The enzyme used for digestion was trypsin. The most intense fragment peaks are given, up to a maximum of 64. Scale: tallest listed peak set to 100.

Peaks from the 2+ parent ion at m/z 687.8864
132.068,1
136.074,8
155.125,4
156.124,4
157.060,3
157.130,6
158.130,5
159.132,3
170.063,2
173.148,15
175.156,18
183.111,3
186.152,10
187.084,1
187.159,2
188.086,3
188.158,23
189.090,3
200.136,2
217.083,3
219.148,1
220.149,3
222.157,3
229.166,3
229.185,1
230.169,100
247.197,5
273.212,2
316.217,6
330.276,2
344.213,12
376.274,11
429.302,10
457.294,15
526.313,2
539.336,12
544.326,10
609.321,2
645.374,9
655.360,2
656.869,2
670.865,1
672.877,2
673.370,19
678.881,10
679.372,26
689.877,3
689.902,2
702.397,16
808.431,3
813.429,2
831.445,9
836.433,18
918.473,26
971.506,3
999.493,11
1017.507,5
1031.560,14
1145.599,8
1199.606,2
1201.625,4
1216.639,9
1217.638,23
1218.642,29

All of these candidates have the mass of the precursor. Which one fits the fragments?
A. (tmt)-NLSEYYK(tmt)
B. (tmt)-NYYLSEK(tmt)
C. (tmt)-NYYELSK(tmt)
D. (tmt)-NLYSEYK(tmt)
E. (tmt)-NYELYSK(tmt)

Option: A; peptide: (tmt)-NLSEYYK(tmt). Per candidate, the matched b and y ions number 12 for A, 4 for B, 4 for C, 8 for D and 4 for E.

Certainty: 0.99
Peak assignments: 136.074 (imm Y); 217.083 (SE internal); 230.169 (intact tag); 316.217 (a1); 344.213 (b1); 376.274 (y1); 429.302 (a2); 457.294 (b2); 526.313 (b3-18); 539.336 (y2); 544.326 (b3); 645.374 (a4); 655.360 (b4-18); 673.370 (b4); 678.881 (parent-18^2); 679.372 (parent-17^2); 702.397 (y3); 808.431 (a5); 813.429 (y4-18); 831.445 (y4); 836.433 (b5); 918.473 (y5); 999.493 (b6); 1031.560 (y6)